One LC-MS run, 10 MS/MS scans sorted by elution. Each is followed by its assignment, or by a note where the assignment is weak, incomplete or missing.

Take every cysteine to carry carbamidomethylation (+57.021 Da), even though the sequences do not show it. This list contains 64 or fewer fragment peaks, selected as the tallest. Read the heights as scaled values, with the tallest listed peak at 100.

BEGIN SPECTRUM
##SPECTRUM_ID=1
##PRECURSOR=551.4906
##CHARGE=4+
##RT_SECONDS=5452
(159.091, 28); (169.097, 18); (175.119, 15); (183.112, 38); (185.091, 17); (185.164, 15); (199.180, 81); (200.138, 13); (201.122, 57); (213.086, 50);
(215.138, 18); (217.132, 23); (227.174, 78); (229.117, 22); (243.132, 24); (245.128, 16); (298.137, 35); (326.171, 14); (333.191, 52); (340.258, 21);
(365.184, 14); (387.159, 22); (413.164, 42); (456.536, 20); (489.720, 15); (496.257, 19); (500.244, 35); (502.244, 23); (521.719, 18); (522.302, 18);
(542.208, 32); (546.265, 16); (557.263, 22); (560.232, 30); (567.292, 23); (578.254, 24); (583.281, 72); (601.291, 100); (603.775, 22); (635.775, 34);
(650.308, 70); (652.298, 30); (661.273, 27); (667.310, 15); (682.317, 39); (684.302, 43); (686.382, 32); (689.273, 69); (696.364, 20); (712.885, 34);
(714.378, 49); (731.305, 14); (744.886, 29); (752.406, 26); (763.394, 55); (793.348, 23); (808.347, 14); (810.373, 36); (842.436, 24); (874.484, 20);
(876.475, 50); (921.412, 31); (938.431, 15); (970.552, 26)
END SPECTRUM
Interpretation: FPAEDEFPDLSSHNN(deam)HM(ox)AK
Confidence in the match: toss-up
Competing matches: FPAEDEFPDLSSHN(deam)NHM(ox)AK, toss-up
The site of the modification is ambiguous.
Source protein: Creatine kinase B-type (Ckb, Q04447)
What each peak is, taking the likeliest candidate: b6+ 689.273 | y2-NH3+ 201.122 | y12++ 684.302 | y11++ 635.775 | b5+ 560.232 | y12-CH4SO++ 652.298 | y10++ 578.254 | a2+ 217.132 | y4+ 502.244 | y11-CH4SO++ 603.775 | y12+++ 456.536 | y9++ 521.719 | y10-CH4SO++ 546.265 | b2+ 245.128 | y9-CH4SO++ 489.720 | y6-CH4SO+ 667.310 | y3+ 365.184 | y6+ 731.305 | y2-H2O+ 200.138

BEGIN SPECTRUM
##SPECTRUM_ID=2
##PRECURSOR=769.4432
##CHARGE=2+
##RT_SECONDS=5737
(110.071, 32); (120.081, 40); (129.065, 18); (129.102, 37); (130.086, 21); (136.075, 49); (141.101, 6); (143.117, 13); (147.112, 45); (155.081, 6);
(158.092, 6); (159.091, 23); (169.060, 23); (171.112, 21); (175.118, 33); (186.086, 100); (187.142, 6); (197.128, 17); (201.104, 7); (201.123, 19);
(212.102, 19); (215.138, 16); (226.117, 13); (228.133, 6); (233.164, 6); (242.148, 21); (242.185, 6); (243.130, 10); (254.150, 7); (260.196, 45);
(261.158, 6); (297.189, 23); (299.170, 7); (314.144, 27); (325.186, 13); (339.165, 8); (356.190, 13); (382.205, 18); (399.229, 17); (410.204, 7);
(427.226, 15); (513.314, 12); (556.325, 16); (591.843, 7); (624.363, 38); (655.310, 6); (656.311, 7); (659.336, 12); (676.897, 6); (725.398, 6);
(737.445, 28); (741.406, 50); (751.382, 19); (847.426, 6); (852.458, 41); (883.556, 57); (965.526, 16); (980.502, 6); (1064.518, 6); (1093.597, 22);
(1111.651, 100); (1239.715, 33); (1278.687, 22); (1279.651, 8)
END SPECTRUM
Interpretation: GQIGAPMPGK(me)VIDIK
Confidence in the match: likely
Competing matches: GQIGAPMPGKVID(me)IK, long shot
The site of the modification is ambiguous.
What each peak is, taking the likeliest candidate: y10+ 1111.651 | b2+ 186.086 | y8+ 883.556 | y1+ 147.112 | y2+ 260.196 | y1-H2O+ 129.102 | y12+ 1239.715 | internal PGK(me) 297.189 | b2-NH3+ 169.060 | b13+ 1278.687 | y1-NH3+ 130.086 | internal IGA 242.148 | a5+ 399.229 | y10++ 556.325 | b5+ 427.226 | internal GAP 226.117 | b4+ 356.190 | b4-NH3+ 339.165 | b5-NH3+ 410.204 | b3+ 299.170 | y11++ 591.843 | b7+ 655.310 | y2-H2O+ 242.185 | y13++ 676.897 | a2+ 158.092

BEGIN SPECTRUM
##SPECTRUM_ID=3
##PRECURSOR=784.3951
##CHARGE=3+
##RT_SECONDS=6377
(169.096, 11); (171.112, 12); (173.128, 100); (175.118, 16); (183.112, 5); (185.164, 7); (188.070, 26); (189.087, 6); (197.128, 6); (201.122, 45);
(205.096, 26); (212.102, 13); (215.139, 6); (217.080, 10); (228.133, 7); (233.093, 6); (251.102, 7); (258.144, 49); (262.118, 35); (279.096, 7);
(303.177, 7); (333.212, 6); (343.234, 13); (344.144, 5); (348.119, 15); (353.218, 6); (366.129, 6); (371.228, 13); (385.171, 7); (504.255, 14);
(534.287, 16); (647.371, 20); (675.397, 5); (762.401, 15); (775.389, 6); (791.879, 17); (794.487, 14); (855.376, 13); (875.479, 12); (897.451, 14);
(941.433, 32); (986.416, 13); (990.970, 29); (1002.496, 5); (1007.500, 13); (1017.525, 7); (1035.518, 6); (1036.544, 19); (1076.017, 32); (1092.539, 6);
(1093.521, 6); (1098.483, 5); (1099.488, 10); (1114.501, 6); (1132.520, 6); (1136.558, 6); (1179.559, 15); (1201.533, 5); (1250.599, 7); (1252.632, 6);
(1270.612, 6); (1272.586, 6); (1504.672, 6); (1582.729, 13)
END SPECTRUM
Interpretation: none found

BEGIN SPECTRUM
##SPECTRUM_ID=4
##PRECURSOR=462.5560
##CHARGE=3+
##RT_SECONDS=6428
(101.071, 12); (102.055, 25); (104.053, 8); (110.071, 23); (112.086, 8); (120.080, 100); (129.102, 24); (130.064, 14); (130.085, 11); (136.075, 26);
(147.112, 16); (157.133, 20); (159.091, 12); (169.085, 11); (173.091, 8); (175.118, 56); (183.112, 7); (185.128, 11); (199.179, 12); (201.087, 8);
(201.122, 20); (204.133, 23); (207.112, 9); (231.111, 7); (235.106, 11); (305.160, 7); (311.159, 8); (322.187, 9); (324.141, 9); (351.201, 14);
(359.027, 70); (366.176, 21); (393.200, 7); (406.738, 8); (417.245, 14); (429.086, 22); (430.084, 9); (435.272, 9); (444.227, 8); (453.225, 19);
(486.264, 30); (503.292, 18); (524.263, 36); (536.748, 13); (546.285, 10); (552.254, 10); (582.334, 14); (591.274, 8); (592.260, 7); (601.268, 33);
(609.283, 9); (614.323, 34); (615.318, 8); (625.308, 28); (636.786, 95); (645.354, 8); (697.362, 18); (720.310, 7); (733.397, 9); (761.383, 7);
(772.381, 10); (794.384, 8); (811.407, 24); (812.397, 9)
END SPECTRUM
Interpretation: IAEEFEVELER with a sodium ion in place of a proton (+21.982 Da); the site is not settled
Confidence in the match: very likely
Competing matches: nothing close
What each peak is: immonium F 120.080 | y10++ 636.786 | y1+ 175.118 | y9++ 601.268 | immonium E 102.055 | a2+ 157.133 | y3+ 417.245 | y8++ 536.748 | b2+ 185.128 | y4+ 546.285 | immonium R-NH3 112.086 | y5+ 645.354 | y9-H2O++ 592.260

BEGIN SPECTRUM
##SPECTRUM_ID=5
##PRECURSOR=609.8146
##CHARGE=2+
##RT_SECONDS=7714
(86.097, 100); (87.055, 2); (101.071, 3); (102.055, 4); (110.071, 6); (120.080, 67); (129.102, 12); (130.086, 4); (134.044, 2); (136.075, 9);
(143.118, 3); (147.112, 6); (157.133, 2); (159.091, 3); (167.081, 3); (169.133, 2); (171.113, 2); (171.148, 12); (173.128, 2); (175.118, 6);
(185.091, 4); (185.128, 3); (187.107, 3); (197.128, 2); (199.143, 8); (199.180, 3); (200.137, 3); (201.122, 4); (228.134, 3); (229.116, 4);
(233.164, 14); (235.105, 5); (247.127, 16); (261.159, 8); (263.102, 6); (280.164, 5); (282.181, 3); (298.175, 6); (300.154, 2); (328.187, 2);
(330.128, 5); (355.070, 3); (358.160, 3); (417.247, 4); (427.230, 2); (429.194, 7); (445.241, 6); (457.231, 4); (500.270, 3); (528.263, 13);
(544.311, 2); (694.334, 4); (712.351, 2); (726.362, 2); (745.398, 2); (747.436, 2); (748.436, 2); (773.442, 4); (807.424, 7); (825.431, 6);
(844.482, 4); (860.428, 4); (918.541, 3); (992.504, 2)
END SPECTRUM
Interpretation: VVEEAPSIFLD
Confidence in the match: near certain
Competing matches: nothing close
PTMs: none
Molecular formula: C56H87N11O19
Error: -2.7 ppm
Source protein: Propionyl-CoA carboxylase alpha chain, mitochondrial (Pcca, Q91ZA3)
What each peak is: immonium L/I 86.097 | immonium F 120.080 | y2+ 247.127 | internal IF-CO 233.164 | b5+ 528.263 | a2+ 171.148 | internal IF 261.159 | b2+ 199.143 | internal VEEA 429.194 | b8-H2O+ 807.424 | internal PSI 298.175 | b8+ 825.431 | internal PSIF 445.241 | internal EEA 330.128 | internal PSI-H2O 280.164 | internal SI 201.122 | y2-H2O+ 229.116 | immonium E 102.055 | b4+ 457.231 | b7-H2O+ 694.334 | internal PS 185.091 | a5+ 500.270 | internal VEE 358.160 | internal PS-H2O 167.081 | b3+ 328.187 | y1+ 134.044 | internal SI-CO 173.128 | b7+ 712.351

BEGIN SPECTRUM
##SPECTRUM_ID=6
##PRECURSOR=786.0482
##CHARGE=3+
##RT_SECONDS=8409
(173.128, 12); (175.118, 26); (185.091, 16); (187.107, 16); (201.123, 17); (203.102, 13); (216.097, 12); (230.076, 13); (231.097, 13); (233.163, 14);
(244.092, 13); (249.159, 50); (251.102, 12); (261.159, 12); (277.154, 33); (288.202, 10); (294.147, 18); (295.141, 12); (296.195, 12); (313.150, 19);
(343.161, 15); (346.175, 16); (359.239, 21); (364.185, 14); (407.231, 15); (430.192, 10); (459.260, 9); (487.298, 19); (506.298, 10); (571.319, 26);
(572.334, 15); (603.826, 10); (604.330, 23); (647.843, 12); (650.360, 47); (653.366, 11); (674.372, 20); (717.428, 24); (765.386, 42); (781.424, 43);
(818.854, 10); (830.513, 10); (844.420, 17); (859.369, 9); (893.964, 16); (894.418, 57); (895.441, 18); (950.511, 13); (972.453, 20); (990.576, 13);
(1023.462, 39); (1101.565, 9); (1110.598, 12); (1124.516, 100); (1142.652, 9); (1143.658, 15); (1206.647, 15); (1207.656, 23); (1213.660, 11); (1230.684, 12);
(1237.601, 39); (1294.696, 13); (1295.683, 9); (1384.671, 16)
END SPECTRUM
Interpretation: SVNESLN(deam)NLFITEEDYQALR
Confidence in the match: toss-up
Competing matches: SVNESLNN(deam)LFITEEDYQALR, long shot; SVN(deam)ESLNNLFITEEDYQALR, long shot
The site of the modification is ambiguous.
What each peak is, taking the likeliest candidate: y9+ 1124.516 | y5+ 650.360 | y6+ 765.386 | y10+ 1237.601 | y8+ 1023.462 | y1+ 175.118 | y3+ 359.239 | b9+ 972.453 | y4+ 487.298 | b2+ 187.107 | y11+ 1384.671 | internal VNE 343.161 | y2+ 288.202 | b4+ 430.192 | b8+ 859.369

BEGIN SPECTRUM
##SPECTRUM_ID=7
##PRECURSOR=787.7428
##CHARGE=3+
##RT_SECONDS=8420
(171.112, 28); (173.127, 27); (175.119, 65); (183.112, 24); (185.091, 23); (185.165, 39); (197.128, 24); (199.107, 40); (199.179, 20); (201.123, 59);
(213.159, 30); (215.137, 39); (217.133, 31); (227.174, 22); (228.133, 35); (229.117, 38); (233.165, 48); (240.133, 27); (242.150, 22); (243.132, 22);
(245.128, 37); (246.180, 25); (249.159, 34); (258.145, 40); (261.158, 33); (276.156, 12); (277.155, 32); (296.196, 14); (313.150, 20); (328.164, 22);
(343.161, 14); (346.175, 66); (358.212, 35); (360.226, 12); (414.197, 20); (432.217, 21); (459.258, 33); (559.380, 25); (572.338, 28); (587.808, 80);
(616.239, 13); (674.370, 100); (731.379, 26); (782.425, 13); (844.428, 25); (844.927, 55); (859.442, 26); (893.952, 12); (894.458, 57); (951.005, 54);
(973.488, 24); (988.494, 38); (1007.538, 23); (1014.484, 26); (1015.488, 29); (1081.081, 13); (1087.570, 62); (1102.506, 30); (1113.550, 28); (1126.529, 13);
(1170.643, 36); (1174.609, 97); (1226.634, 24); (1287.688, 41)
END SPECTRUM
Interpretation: LDNASAFQGAVISPH(ox)YDSLLVK
Confidence in the match: long shot
Competing matches: LDNASAFQGAVISP(ox)HYDSLLVK, long shot
The site of the modification is ambiguous.
What each peak is, taking the likeliest candidate: y10+ 1174.609 | y10++ 587.808 | y9+ 1087.570 | a2+ 201.123 | y11+ 1287.688 | b2+ 229.117 | internal GAV 228.133 | y2+ 246.180 | y5+ 559.380 | y8-NH3+ 973.488 | b4+ 414.197 | b3+ 343.161

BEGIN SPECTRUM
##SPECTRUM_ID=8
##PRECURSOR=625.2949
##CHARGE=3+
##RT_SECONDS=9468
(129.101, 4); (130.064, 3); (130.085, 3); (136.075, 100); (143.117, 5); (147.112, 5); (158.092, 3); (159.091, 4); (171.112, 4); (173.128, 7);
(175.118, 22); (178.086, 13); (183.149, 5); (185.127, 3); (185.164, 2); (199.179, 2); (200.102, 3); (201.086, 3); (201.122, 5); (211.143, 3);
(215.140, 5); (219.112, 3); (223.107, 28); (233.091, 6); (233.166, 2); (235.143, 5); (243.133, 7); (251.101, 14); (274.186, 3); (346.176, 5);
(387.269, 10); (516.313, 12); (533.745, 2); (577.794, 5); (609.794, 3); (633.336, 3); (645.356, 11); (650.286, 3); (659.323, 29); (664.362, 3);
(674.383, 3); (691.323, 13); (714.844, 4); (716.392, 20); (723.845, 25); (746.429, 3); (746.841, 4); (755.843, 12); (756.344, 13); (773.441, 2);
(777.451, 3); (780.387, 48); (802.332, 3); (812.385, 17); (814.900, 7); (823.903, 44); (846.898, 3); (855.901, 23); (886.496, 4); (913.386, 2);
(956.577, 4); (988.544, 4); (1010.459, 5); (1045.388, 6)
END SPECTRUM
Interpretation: no confident match

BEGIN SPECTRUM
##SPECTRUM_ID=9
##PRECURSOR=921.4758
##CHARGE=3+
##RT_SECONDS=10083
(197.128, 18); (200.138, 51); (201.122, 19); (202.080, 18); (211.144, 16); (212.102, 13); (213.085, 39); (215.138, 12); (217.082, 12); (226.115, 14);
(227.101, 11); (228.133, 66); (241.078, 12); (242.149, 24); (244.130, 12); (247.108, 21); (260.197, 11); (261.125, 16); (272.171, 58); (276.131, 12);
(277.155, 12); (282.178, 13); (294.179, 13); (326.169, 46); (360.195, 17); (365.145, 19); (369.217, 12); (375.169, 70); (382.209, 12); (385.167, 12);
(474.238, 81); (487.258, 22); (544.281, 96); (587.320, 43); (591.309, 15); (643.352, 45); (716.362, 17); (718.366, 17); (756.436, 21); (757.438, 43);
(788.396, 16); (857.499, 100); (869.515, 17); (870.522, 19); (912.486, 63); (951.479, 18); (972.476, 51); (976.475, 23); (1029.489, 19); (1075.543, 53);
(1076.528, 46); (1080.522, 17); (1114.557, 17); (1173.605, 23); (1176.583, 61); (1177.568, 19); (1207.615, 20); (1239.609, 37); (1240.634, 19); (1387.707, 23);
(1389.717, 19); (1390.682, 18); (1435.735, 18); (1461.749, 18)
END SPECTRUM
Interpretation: NIM(ox)VIPDLYLNAGGVTVSYFEW(kyn)LK
Confidence in the match: long shot
Competing matches: nothing close
What each peak is: b4+ 474.238 | b3+ 375.169 | b2+ 228.133 | b8+ 912.486 | y9+ 1176.583 | b9+ 1075.543 | a2+ 200.138 | internal IPD 326.169 | b5+ 587.320 | y7+ 976.475 | y12+ 1389.717 | internal PDLYLN 716.362 | internal IM(ox)V 360.195 | y2+ 260.197

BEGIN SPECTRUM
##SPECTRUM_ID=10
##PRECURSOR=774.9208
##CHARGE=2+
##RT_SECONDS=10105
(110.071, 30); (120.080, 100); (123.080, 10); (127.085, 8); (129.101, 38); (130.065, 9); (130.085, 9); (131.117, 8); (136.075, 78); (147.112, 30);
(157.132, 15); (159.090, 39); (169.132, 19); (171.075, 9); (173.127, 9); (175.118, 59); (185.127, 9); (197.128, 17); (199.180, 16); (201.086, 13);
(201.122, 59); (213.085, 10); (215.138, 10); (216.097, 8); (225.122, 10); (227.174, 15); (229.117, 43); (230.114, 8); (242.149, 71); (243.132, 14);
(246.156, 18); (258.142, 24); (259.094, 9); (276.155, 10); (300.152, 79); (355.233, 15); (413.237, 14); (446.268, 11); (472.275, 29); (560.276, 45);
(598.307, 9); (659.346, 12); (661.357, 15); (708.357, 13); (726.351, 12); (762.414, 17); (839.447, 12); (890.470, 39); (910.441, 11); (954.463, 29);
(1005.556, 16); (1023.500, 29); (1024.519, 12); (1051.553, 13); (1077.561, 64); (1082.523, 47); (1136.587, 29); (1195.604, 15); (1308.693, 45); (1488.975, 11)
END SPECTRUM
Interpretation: DLAILLGMLDPVEK, carrying a sodium ion in place of a proton (+21.982 Da) at an undetermined site
Confidence in the match: very likely
Competing matches: nothing close
Source protein: Peroxiredoxin-6 (Prdx6, O08709)
What each peak is: b3+ 300.152 | b10+ 1077.561 | a2+ 201.122 | b2+ 229.117 | y1-H2O+ 129.101 | y1+ 147.112 | y4+ 472.275 | y9+ 1023.500 | y10+ 1136.587 | y2-H2O+ 258.142 | b4+ 413.237 | y8+ 910.441 | y2+ 276.155 | y1-NH3+ 130.085

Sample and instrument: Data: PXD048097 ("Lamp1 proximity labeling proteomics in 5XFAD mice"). Organism of origin: Mus musculus. Sample conditions: treatment: proximity labeling with Lamp1 bait. Proteins were proteolysed with trypsin. Instrument = Q Exactive; fragmentation = HCD.